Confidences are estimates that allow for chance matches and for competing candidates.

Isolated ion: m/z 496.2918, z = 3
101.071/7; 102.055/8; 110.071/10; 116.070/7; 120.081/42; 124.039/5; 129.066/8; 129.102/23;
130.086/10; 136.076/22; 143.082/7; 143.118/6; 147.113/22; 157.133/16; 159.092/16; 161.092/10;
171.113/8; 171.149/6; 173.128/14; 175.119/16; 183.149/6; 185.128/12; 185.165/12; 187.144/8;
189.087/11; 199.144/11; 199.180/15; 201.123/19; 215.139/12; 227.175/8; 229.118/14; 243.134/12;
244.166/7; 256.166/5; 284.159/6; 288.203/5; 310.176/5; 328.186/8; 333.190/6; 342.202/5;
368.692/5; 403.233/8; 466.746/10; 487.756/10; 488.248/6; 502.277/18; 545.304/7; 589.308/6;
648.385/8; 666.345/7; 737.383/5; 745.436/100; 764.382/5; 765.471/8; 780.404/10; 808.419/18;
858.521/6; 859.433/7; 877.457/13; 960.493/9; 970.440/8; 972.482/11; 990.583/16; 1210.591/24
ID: STLEVVIPPHAVPK - very likely
Mods: none | Calculated mass: 1485.8555 Da | Error: -1.3 ppm | Intensity explained: 33% | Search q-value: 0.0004 | Measured neutral mass: 1485.854 Da | Order not fixed by the main ion series: S1-T2, L3-V6, P9-V12
Annotation: 102.055 = immonium E | 110.071 = immonium H | 129.102 = y_1-H2O | 130.086 = y_1-NH3 | 147.113 = y_1 | 161.092 = a_2 | 189.087 = b_2 | 244.166 = y_2 | 284.159 = b_3-H2O | 310.176 = int(EVV-H2O) | 328.186 = int(EVV) | 342.202 = int(LEV) | 502.277 = int(PPHAV) | 648.385 = y_6 | 745.436 = y_7 | 858.521 = y_8

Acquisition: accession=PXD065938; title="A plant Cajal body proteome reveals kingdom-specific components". In terms of species, the sample is from Nicotiana benthamiana. The sample: material: leaf nuclear fractions and isolated Cajal bodies; extract: fluorescence-activated sorted nuclei and particles, crosslink reversed; method: label-free, Orbitrap Exploris 480, top20 HCD; pooled peak list. Protease: trypsin. Fragment peaks have been charge-reduced to 1+ wherever their charge could be determined.